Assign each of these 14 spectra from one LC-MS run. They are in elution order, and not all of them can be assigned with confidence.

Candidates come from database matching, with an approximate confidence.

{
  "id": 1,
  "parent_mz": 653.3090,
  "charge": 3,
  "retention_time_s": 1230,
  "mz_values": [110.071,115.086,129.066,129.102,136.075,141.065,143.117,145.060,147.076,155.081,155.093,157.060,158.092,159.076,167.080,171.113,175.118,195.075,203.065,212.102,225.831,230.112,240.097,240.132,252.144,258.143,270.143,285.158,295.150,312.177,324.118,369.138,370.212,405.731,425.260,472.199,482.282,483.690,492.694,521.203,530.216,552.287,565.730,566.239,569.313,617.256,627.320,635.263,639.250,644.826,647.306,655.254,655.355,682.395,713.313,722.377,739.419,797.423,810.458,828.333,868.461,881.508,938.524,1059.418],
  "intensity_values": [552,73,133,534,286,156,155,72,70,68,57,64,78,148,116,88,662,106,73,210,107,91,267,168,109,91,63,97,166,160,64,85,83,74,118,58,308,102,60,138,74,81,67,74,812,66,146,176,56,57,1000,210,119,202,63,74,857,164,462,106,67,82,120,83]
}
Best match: [Carbamidomethyl]-EAEKSEDSSGAAGLSGLHR, tentative; or E[Carbamidomethyl]AEKSEDSSGAAGLSGLHR, doubtful
Localization is not certain.
Fragment matches under the best match:
647.306 → precursor-18^3
739.419 → y7
569.313 → y5
175.118 → y1
110.071 → H immonium
810.458 → y8
482.282 → y4
240.097 → b2-18
682.395 → y6
240.132 → int. EK-18
295.150 → y2-17
312.177 → y2
143.117 → int. GL-28
159.076 → a1
129.066 → int. GA
425.260 → y3
828.333 → b7-18
285.158 → y5^2
230.112 → a2
258.143 → int. EK
171.113 → int. GL
369.138 → b3-18
370.212 → y7^2
1059.418 → b10-18
552.287 → y5-17
158.092 → y1-17
405.731 → y8^2
530.216 → b10-18^2
203.065 → int. DS
145.060 → int. SG
565.730 → b11-18^2
713.313 → b6-18

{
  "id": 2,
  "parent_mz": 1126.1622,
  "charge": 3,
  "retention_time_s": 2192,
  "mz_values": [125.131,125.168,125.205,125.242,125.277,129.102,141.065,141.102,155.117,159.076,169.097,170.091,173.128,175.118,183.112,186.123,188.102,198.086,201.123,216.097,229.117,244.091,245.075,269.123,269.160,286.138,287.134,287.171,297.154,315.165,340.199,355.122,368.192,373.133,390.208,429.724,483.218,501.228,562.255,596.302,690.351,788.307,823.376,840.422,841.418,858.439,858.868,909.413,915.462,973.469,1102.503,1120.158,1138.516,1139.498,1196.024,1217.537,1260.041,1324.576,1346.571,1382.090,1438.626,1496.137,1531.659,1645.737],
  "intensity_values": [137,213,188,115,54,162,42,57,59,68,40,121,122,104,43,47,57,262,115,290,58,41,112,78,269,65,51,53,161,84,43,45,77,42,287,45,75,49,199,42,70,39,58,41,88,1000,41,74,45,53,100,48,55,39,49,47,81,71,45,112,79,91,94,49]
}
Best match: GGTVADLDEQDEETVTAGGK[Carbamidomethyl]EDEDPAKGDQSR, leaning
Fragment matches:
858.439 → y8
216.097 → b3
390.208 → y3
198.086 → b3-18
562.255 → y5
297.154 → b4-18
173.128 → int. TV-28
201.123 → int. TV
245.075 → int. DE
1382.090 → y25^2
175.118 → y1
1102.503 → y10
1531.659 → y28^2
1496.137 → y27^2
841.418 → y8-17
315.165 → b4
1438.626 → y26^2
368.192 → b5-18
483.218 → b6-18
909.413 → y17^2
1324.576 → y24^2
690.351 → y6
159.076 → int. GT
286.138 → int. VAD
229.117 → int. DL
823.376 → y15^2
188.102 → a3
141.102 → int. PA-28
1138.516 → y21^2
973.469 → y9
287.171 → a4
287.134 → int. TAGG
1196.024 → y22^2
501.228 → b6
1645.737 → y15
1120.158 → precursor-18^3
186.123 → int. KG
1217.537 → y11
429.724 → y8^2
1346.571 → y12
355.122 → int. DEQ-18
183.112 → int. TV-18
141.065 → int. GT-18
596.302 → b7-18
373.133 → int. DEQ
244.091 → int. QD
840.422 → y8-18
169.097 → int. PA

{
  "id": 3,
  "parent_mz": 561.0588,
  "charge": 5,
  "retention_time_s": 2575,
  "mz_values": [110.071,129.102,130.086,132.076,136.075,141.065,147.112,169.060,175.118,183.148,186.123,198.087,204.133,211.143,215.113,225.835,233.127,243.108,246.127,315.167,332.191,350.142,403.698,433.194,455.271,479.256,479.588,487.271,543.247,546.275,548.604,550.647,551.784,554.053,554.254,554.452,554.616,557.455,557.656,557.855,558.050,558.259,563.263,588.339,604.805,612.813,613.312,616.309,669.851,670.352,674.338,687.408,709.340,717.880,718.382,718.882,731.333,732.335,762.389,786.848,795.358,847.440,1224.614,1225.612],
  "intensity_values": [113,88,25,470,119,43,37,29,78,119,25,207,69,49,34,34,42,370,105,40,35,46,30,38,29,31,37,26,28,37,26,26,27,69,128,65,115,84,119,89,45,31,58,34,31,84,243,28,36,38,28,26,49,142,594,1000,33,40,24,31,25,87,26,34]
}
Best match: ASHHIYPYSS[Dehydrated]SQDDEEWLRPVM[Oxidation]R, doubtful; or ASHHIYPYS[Dehydrated]SSQDDEEWLRPVM[Oxidation]R, doubtful; or ASHHIYPYSSS[Dehydrated]QDDEEWLRPVM[Oxidation]R, doubtful
Localization is not certain.
Fragment matches under the best match:
554.254 → b10-18^2
136.075 → Y immonium
557.656 → precursor-17^5
110.071 → H immonium
557.855 → precursor-17^5 iso1
557.455 → precursor-18^5
175.118 → y1
563.263 → b10^2
709.340 → b6
141.065 → b2-18
433.194 → b4
546.275 → b5
731.333 → y11^2
786.848 → y12-17^2
403.698 → b7^2
455.271 → y7-64^2
616.309 → y9^2
551.784 → y8^2
487.271 → y7^2
795.358 → y12^2

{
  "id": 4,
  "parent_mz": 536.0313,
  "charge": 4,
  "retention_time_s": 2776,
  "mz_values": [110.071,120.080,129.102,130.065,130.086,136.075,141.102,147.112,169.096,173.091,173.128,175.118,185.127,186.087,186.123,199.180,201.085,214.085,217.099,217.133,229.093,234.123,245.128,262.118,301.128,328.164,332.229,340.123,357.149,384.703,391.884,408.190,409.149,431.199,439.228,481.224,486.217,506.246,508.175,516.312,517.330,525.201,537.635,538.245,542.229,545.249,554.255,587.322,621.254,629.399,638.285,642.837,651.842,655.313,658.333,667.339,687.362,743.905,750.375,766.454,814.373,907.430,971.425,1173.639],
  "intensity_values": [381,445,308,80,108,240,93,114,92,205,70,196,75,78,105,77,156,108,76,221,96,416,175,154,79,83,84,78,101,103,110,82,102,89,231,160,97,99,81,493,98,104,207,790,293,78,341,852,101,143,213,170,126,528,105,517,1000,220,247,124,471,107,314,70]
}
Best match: NNQGQLIAEPFYHLPSK[Carbamidomethyl]K, fairly confident
Fragment matches:
687.362 → y11^2
587.322 → y9^2
655.313 → b6
516.312 → y4
120.080 → F immonium
110.071 → H immonium
129.102 → y1-18
542.229 → b5
136.075 → Y immonium
217.133 → int. PF-28
743.905 → y12^2
638.285 → b6-17
173.091 → int. AE-28
245.128 → int. PF
642.837 → y10-18^2
201.085 → int. AE
629.399 → y5
651.842 → y10^2
766.454 → y6
147.112 → y1
391.884 → y9^3
130.086 → y1-17
658.333 → int. PFYHL
525.201 → b5-17
357.149 → b3
229.093 → b2
332.229 → y2
408.190 → int. PFY
301.128 → int. YH
186.087 → int. QG
545.249 → int. PFYH
340.123 → b3-17
185.127 → int. IA
1173.639 → y9

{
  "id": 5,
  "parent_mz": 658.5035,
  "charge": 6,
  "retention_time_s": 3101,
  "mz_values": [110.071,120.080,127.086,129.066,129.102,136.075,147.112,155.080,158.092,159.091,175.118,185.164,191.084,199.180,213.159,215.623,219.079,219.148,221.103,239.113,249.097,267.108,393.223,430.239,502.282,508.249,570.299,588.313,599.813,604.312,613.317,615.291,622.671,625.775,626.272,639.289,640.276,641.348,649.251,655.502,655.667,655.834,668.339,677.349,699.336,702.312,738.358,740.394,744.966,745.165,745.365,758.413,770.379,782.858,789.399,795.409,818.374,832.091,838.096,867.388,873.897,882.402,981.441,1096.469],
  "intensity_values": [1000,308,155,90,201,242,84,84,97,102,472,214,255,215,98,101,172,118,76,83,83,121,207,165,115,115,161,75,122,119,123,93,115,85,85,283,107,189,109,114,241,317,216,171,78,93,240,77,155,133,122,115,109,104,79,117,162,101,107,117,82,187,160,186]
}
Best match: no reliable match

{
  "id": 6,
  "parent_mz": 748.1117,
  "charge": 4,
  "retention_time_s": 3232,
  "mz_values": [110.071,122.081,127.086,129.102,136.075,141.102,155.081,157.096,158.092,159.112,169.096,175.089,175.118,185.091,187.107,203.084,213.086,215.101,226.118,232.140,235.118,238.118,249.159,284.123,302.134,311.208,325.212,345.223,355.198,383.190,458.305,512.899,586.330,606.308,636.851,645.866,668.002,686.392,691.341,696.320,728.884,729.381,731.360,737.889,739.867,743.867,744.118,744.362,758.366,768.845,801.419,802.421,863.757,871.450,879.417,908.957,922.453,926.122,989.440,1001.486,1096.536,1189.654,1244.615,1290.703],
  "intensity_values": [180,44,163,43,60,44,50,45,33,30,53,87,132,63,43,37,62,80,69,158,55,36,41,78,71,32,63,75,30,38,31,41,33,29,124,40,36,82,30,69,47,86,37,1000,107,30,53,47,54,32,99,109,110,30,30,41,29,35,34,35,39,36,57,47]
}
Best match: VDSVPDVSPAPSPAGIPHGSQTIGNHFQR + a sodium ion in place of a proton (+21.982 Da) (site open), tentative
Fragment matches:
110.071 → H immonium
175.118 → y1
863.757 → y25^3
739.867 → y13^2
215.101 → b2
284.123 → b3-18
302.134 → b3
226.118 → int. PAG
1244.615 → y11
758.366 → y6
744.118 → precursor-17^4 iso1
187.107 → a2
908.957 → y17^2
383.190 → b4-18
731.360 → y13-17^2
989.440 → b10
158.092 → y1-17
355.198 → int. VSPA
743.867 → precursor-17^4
871.450 → y7
691.341 → y12^2
606.308 → y17^3

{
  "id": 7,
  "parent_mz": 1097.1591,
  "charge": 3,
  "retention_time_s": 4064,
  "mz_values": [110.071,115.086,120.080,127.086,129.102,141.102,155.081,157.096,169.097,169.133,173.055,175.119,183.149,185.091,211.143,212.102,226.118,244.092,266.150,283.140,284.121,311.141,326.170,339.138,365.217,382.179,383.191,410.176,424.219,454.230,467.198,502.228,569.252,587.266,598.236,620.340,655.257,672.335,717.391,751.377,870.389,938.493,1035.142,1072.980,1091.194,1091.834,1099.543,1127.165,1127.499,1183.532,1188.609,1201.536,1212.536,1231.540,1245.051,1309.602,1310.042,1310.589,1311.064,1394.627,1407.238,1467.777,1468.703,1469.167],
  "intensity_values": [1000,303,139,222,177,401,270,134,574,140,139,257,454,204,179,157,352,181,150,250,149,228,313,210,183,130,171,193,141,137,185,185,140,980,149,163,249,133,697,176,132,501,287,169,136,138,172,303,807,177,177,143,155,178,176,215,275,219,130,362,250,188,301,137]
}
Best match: no reliable match

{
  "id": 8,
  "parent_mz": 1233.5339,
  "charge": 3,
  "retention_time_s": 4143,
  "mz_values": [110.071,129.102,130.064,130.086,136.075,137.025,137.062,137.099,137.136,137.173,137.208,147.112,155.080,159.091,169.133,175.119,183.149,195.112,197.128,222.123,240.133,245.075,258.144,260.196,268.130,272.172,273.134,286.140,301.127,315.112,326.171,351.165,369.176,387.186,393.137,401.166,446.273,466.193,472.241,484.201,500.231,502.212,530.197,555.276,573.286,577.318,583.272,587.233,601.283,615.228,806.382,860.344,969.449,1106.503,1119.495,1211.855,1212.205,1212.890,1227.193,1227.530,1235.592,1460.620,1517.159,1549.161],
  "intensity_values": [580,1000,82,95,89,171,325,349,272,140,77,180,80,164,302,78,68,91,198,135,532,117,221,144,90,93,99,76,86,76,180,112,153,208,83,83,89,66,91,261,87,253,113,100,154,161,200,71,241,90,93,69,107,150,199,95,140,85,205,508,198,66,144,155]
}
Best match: EKEDVPVEM[Oxidation]SNGEPGC[Carbamidomethyl]HYFEQLHYNDMWLK with an M+1 precursor, fairly confident
Fragment matches:
129.102 → y1-18
110.071 → H immonium
240.133 → b2-18
1227.530 → precursor-17^3
169.133 → int. VP-28
484.201 → b4-18
502.212 → b4
601.283 → b5
258.144 → b2
387.186 → b3
1227.193 → precursor-18^3
583.272 → b5-18
1119.495 → y17^2
197.128 → int. VP
326.171 → int. PVE
147.112 → y1
159.091 → W immonium
577.318 → y4
1549.161 → y25^2
573.286 → a5
369.176 → b3-18
1106.503 → y8
1517.159 → y25-64^2
260.196 → y2
245.075 → int. ED
530.197 → int. HYND
969.449 → y7
273.134 → int. HY-28
130.086 → y1-17
806.382 → y6
472.241 → int. KEDV
615.228 → int. PGC[Carbamidomethyl]HY
136.075 → Y immonium
446.273 → y3
301.127 → int. HY
393.137 → int. YND
155.080 → int. PG
315.112 → int. PGC[Carbamidomethyl]
1460.620 → b13

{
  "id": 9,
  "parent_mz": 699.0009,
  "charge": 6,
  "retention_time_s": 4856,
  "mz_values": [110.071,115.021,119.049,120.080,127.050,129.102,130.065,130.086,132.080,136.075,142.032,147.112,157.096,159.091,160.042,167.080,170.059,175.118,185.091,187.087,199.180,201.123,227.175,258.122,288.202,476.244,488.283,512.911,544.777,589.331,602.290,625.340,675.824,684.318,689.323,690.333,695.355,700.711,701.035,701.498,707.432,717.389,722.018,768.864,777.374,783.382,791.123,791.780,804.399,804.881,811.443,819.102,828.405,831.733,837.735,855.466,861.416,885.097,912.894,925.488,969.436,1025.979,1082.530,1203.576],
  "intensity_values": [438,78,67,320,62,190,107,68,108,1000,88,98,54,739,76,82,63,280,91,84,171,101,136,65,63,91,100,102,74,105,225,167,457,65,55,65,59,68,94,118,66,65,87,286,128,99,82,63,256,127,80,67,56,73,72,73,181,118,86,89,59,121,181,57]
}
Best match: NPDLH[Carbamidomethyl]EDNVTEQTHHIIIPSYAAWFDYNSVHAIER, doubtful; or [Carbamidomethyl]-NPDLHEDNVTEQTHHIIIPSYAAWFDYNSVHAIER, doubtful; or NPDLHEDNVTEQTH[Carbamidomethyl]HIIIPSYAAWFDYNSVHAIER, doubtful; or NPDLHEDNVTEQTHH[Carbamidomethyl]IIIPSYAAWFDYNSVHAIER, doubtful
Localization is not certain.
Fragment matches under the best match:
136.075 → Y immonium
159.091 → W immonium
675.824 → y11^2
110.071 → H immonium
120.080 → F immonium
768.864 → y12^2
175.118 → y1
602.290 → y10^2
1082.530 → b18^2
861.416 → b22^3
199.180 → int. II-28
625.340 → y5
227.175 → int. II
1025.979 → b17^2
885.097 → b23^3
512.911 → y12^3
201.123 → int. VT
488.283 → y4
783.382 → b20^3
185.091 → int. PS
925.488 → y8
722.018 → b18^3
912.894 → b15^2
167.080 → int. PS-18
811.443 → y7
544.777 → y9^2
837.735 → b21^3
258.122 → int. AW
684.318 → b17^3
969.436 → b16^2
1203.576 → y10
157.096 → int. PS-28

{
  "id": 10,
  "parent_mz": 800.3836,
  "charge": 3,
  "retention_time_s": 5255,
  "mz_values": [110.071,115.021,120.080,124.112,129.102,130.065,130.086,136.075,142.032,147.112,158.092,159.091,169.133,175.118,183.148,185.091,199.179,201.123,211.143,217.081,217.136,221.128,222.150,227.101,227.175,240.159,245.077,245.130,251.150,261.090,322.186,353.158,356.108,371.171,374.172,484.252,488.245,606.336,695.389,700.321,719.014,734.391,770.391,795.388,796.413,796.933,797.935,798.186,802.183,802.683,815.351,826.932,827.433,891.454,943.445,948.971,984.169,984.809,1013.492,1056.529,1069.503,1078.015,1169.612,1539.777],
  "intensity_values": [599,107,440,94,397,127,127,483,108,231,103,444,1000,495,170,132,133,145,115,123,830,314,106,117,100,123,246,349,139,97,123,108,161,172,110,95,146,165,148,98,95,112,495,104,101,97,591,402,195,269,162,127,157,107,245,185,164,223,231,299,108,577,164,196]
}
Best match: LMEEDELPSWIIKDD[Dehydrated]AEVER, tentative; or LMEEDELPSWIIKDDAE[Dehydrated]VER, doubtful; or LMEEDELPSWIIKDDAEVE[Dehydrated]R, doubtful
Localization is not certain.
Fragment matches under the best match:
217.136 → a2
1078.015 → y18^2
175.118 → y1
770.391 → y13^2
159.091 → W immonium
245.130 → b2
1056.529 → y9
943.445 → y8
1013.492 → y17^2
1539.777 → y13
948.971 → y16^2
371.171 → int. PSW
1169.612 → y10
815.351 → y7
827.433 → y14^2 iso1
826.932 → y14^2
374.172 → b3
353.158 → int. PSW-18
1069.503 → y18-17^2
891.454 → y15^2
158.092 → y1-17
700.321 → y6
484.252 → int. LPSW
719.014 → y18^3

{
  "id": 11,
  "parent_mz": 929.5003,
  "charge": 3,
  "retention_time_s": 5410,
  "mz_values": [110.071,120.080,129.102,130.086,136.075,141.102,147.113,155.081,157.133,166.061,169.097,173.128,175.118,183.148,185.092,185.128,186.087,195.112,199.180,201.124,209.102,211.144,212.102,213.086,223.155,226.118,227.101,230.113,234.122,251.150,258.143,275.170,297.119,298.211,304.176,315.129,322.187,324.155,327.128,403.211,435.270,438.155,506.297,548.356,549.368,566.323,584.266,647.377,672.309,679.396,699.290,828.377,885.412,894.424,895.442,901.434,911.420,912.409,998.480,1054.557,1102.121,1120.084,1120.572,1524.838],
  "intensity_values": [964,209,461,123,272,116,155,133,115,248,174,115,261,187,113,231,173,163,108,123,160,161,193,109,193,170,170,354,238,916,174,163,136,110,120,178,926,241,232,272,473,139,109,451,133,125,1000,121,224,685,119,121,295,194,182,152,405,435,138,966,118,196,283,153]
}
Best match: LHALLMPPEPIIINHVISVDPN[Ammonia-loss]DQK, tentative
Fragment matches:
584.266 → y5
1054.557 → y19^2
110.071 → H immonium
322.187 → b3
251.150 → b2
679.396 → b6
435.270 → b4
129.102 → y1-18
548.356 → b5
324.155 → int. PPE
185.128 → int. AL
1120.084 → y20^2
223.155 → a2
183.148 → int. PI-28
258.143 → y2-17
227.101 → int. PE
195.112 → int. PP
275.170 → y2
211.144 → int. PI
209.102 → int. HA
147.113 → y1
998.480 → y9
201.124 → int. IS
130.086 → y1-17
647.377 → int. PPEPII
304.176 → b3-18
699.290 → y6
1102.121 → b20^2
157.133 → int. AL-28
173.128 → int. IS-28
185.092 → int. DP-28
298.211 → int. ALL
213.086 → int. DP

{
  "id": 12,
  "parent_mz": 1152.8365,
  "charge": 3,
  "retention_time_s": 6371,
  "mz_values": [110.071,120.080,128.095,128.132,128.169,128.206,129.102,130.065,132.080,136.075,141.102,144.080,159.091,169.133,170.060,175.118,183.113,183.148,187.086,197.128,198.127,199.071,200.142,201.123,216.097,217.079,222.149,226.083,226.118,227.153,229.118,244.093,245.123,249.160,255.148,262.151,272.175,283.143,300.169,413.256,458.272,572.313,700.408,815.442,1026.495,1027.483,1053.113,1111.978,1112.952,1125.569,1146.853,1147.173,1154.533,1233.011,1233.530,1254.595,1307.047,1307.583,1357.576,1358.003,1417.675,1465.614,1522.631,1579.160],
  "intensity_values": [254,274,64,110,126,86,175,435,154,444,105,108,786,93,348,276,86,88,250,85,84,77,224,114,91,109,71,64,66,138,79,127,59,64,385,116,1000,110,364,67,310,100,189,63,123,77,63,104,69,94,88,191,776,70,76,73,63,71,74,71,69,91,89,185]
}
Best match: WILDTDTFNEWMNEEDYEVND[Dehydrated]DKNPVSR, doubtful
Fragment matches:
272.175 → a2
159.091 → W immonium
136.075 → Y immonium
300.169 → b2
458.272 → y4
175.118 → y1
120.080 → F immonium
1147.173 → precursor-17^3
700.408 → y6
1579.160 → y26^2
244.093 → int. NE
1026.495 → y9
262.151 → y2
201.123 → int. LD-28
217.079 → int. DT
572.313 → y5
1125.569 → y10
169.133 → int. PV-28
216.097 → int. NE-28
1522.631 → y25^2
1146.853 → precursor-18^3
197.128 → int. PV
229.118 → int. LD
199.071 → int. DT-18
1254.595 → y11
1233.011 → y20^2
1417.675 → y12
413.256 → b3
226.083 → int. NE-18
815.442 → y7
1053.113 → y26^3
245.123 → y2-17

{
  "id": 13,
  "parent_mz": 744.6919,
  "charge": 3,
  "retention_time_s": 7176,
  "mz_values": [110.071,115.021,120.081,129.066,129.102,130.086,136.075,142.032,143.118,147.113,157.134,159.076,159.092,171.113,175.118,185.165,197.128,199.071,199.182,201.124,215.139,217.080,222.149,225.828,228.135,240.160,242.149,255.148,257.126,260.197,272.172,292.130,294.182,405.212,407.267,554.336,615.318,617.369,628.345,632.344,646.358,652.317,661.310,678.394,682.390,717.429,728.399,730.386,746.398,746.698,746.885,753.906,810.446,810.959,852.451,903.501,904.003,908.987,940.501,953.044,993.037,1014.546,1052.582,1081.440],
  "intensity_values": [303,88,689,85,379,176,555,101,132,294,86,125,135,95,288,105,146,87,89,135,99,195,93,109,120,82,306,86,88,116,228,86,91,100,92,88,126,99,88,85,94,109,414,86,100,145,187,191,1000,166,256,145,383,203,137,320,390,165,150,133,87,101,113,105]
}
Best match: TDSEIYE[Carbamidomethyl]DAVELQQFFIK, doubtful; or TDSE[Carbamidomethyl]IYEDAVELQQFFIK, doubtful; or [Carbamidomethyl]-TDSEIYEDAVELQQFFIK, doubtful; or TDSEIYED[Carbamidomethyl]AVELQQFFIK, doubtful
Localization is not certain.
Fragment matches under the best match:
120.081 → F immonium
136.075 → Y immonium
810.446 → y6
129.102 → y1-18
147.113 → y1
217.080 → b2
130.086 → y1-17
260.197 → y2
1052.582 → y8
1081.440 → b9
682.390 → y5
407.267 → y3
554.336 → y4
199.071 → b2-18

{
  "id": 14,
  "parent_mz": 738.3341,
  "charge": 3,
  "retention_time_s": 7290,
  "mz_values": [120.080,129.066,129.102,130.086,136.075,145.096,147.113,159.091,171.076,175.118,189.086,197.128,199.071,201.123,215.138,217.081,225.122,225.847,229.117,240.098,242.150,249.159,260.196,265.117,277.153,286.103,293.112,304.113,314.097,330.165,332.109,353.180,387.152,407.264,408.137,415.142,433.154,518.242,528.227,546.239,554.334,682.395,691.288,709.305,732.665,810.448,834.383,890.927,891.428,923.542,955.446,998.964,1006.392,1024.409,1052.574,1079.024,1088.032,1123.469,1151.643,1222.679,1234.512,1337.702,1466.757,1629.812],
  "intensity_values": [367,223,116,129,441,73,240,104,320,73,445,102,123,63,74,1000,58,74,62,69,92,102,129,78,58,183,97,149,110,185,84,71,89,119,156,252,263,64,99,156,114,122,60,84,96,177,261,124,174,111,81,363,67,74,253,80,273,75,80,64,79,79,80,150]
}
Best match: TDSEIYEDAVELQQFFIK and a calcium ion in place of two protons (+37.947 Da), position not fixed by the fragments, fairly confident
Fragment matches:
217.081 → b2
189.086 → a2
136.075 → Y immonium
120.080 → F immonium
998.964 → y16^2
433.154 → b4
834.383 → y13^2
1052.574 → y8
415.142 → b4-18
147.113 → y1
330.165 → int. SEI
286.103 → b3-18
810.448 → y6
891.428 → y14^2 iso1
546.239 → b5
304.113 → b3
260.196 → y2
130.086 → y1-17
890.927 → y14^2
199.071 → b2-18
682.395 → y5
407.264 → y3
129.102 → y1-18
554.334 → y4
314.097 → int. DSE-18
249.159 → int. IY-28
528.227 → b5-18
732.665 → precursor-17^3
242.150 → int. LQ
709.305 → b6
332.109 → int. DSE
955.446 → y15^2
1151.643 → y9
1337.702 → y11
1222.679 → y10
518.242 → a5
201.123 → int. VE-28
229.117 → int. VE
691.288 → b6-18
277.153 → int. IY

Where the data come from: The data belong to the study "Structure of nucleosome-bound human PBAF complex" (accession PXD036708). The biological source of the sample is Homo sapiens. Sample details: strain: Expi293F; material: purified recombinant PBAF complex bound to acetylated nucleosome; treatment: DSS cross-linking with ADP-BeF3. Proteolysis was carried out with trypsin. Acquisition details: instrument Q Exactive, fragmentation HCD.